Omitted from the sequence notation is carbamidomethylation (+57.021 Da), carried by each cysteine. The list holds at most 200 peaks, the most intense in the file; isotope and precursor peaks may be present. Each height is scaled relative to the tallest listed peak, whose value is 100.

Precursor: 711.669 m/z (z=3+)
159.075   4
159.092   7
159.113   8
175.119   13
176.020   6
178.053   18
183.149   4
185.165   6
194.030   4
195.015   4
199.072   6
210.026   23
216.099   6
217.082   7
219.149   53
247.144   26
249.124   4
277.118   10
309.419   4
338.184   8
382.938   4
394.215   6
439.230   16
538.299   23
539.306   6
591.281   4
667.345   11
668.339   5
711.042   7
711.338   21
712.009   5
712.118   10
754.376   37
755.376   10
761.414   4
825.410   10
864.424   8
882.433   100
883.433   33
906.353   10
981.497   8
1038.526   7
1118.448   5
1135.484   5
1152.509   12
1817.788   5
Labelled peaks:
internal AS: 159.075
y(1): 175.119
internal SE-H2O: 199.072
internal NT: 216.099
internal SE: 217.082
a(2): 219.149
b(2): 247.144
internal FE-CO: 249.124
internal FE: 277.118
y(2): 338.184
b(3): 394.215
y(3): 439.230
y(4): 538.299
y(4) M+1: 539.306
y(5): 667.345
y(6): 754.376
y(6) M+1: 755.376
y(7): 825.410
y(8)-H2O: 864.424
y(8): 882.433
y(8) M+1: 883.433
y(9): 981.497
y(10): 1038.526
b(10)-NH3: 1135.484
b(10): 1152.509
Proposed peptides:
1) FVFENTNENGVGASEVTYR, probability 0.99
Mods: none
Calculated mass: 2131.9811 Da
Backbone bonds with an ion: 12 of 18
From protein: Uncharacterized protein (LtaPh_3300100, A0A640KW45)
Residues whose order the peaks leave open: F1-V2, E4-N9

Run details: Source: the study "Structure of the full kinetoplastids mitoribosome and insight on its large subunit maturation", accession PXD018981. Organisms in this study: Leishmania tarentolae and Trypanosoma cruzi cruzi. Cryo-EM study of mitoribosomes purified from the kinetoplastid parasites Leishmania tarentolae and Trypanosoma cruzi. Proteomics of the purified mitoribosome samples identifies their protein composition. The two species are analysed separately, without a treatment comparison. Proteolytic enzyme: trypsin. Recorded on Q Exactive.